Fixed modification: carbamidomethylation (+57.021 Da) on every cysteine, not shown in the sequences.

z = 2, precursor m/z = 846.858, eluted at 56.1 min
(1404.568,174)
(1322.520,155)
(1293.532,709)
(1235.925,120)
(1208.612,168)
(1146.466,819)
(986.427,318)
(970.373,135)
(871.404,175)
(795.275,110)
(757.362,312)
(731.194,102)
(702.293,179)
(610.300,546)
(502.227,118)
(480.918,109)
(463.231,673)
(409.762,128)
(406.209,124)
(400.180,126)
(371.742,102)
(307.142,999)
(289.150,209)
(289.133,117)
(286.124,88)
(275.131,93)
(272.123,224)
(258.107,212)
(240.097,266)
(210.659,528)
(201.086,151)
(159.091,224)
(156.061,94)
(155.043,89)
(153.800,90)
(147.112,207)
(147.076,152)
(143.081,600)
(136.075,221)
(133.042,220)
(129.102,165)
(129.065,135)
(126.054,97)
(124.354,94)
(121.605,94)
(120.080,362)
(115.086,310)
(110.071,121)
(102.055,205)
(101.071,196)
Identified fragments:
| m/z | ion |
|---|---|
| 147.112 | y1 +K |
| 307.142 | y2 +C |
| 406.209 | y3 +V |
| 463.231 | y4 +G |
| 610.300 | y5 +F |
| 757.362 | y6 +F |
| 871.404 | y7 +N |
| 986.427 | y8 +D |
| 1146.466 | y9 +C |
| 1293.532 | y10 +F |
| 143.081 | b2 +AA |
| 272.123 | b3 +E |
| 400.180 | b4 +Q |
| 129.102 | y1-H2O |
| 289.133 | y2-H2O |
| 1404.568 | y11-NH3 |
| 702.293 | y11-H2O++ |
| 115.086 | a2 |
| 201.086 | int(AE) |
| 240.097 | int(EQ-H2O) |
| 258.107 | int(EQ) |
| 101.071 | imm. Q |
| 102.055 | imm. E |
| 120.080 | imm. F |
| 133.042 | imm. C(cam) |
Best hit: AAEQFCDNFFGVCK (99%)
Calculated mass: 1691.7072 Da | Bonds covered: 12 of 13 | Neutral mass: 1691.701 Da | Residues the ladder does not order: none

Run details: Derived from Actinia fragacea. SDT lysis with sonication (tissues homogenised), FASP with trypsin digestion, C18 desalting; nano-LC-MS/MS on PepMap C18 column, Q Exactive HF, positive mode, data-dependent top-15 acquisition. For digestion, trypsin was used. Tandem mass spectra were obtained on Q Exactive HF by means of HCD fragmentation.